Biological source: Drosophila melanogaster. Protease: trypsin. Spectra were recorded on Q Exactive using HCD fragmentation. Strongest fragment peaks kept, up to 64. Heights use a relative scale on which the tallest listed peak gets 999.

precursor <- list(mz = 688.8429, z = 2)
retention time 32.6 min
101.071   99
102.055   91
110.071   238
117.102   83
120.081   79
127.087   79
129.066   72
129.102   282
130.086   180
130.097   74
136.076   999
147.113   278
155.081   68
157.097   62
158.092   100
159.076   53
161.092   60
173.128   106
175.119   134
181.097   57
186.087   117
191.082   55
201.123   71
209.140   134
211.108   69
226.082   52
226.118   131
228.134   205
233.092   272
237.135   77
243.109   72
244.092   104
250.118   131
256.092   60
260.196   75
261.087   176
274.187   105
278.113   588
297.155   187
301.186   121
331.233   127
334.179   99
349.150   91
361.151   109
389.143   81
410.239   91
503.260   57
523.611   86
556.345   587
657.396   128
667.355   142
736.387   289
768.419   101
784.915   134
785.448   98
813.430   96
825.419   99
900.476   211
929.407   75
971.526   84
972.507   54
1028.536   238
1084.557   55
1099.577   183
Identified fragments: {"147.113": "y1", "260.196": "y2", "331.233": "y3", "556.345": "y5", "657.396": "y6", "785.448": "y7", "900.476": "y8", "1028.536": "y10", "1099.577": "y11", "278.113": "b2", "349.150": "b3", "129.102": "y1-H2O", "130.086": "y1-NH3", "768.419": "y7-NH3", "261.087": "b2-NH3", "389.143": "b4-NH3", "250.118": "a2", "129.066": "AG internal", "158.092": "NA-CO internal", "186.087": "NA internal", "226.118": "PQ internal", "243.109": "NAG internal", "244.092": "DQ internal", "297.155": "PQA internal", "410.239": "PQAL internal", "101.071": "imm. Q", "136.076": "imm. Y"}
Rank 1: YNAGADQTPQALK (confident, 99%)
Modifications: none
Molecular formula: C59H93N17O21
Theoretical neutral mass: 1375.6732 Da
Cleavages seen: 9 of 12
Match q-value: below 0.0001
Protein: Protein kibra (kibra, Q9VFG8)
Protein's organism: Drosophila melanogaster
Observed mass: 1375.671 Da
Residues whose order the peaks leave open: Y1-N2, G4-A5, P9-Q10